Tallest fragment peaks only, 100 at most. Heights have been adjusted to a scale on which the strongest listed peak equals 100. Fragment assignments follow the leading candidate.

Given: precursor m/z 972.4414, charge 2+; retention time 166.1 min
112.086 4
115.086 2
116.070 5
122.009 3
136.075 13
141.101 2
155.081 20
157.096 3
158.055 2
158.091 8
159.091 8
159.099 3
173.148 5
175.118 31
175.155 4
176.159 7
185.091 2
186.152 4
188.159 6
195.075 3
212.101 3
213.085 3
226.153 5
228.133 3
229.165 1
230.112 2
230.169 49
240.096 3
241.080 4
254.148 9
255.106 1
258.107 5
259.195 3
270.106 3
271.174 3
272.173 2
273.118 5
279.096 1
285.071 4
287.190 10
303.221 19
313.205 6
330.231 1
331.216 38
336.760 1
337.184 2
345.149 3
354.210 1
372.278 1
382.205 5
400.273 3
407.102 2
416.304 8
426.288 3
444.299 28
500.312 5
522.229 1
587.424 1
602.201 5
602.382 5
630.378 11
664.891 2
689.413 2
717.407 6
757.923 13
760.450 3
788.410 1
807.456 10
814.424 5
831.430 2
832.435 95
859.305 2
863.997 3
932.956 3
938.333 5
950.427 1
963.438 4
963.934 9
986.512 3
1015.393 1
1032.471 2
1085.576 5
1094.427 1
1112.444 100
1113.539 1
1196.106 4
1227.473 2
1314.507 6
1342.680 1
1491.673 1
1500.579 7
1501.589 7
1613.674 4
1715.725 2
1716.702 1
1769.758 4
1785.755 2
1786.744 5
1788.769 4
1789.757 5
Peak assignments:
112.086 → imm R-NH3
136.075 → imm Y
155.081 → internal-PG
157.096 → internal-GV
158.091 → y1-NH3
159.091 → imm W
175.118 → y1
185.091 → internal-DP-CO
213.085 → internal-DP
228.133 → internal-VQ
230.112 → internal-QE-CO
230.169 → tag ion
240.096 → internal-QE-H2O
254.148 → internal-PGV
258.107 → internal-QE
270.106 → internal-DPG
273.118 → y2-NH3
279.096 → internal-YD
303.221 → a1
331.216 → b1
382.205 → internal-PGVQ
407.102 → internal-QEC(+45.99)
416.304 → a2
426.288 → b2-H2O
444.299 → b2
602.201 → y4
602.382 → a3
630.378 → b3
689.413 → a4
717.407 → b4
814.424 → b5-H2O
832.435 → b5
859.305 → y6
963.438 → p-H2O²⁺
963.934 → p-NH3²⁺
986.512 → b7
1015.393 → y8
1085.576 → b8
1094.427 → y9-H2O
1112.444 → y9
1227.473 → y10
1314.507 → y11
1342.680 → b10
1491.673 → b11
1500.579 → y12
1501.589 → y12 iso1
1613.674 → y13
1769.758 → b13
Suggested sequence: (+229.16)-TLWSDPGVQEC(+45.99)YDR
Estimated confidence: confident
Mods: a TMT 6/10/11-plex tag on the N-terminus and methylthio (MMTS) blocking on C11
Formula: C81[13C]4H127N20[15N]O27S2
Calculated mass: 1942.8756 Da
Share of listed intensity explained: 76%
Bond coverage: 11 of 13
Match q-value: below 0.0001

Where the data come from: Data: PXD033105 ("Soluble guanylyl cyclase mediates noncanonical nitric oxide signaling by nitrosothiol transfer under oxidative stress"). Species listed for the study: Mus musculus and Rattus norvegicus. Enzyme used for proteolysis: trypsin. The mass spectrometer was Q Exactive HF.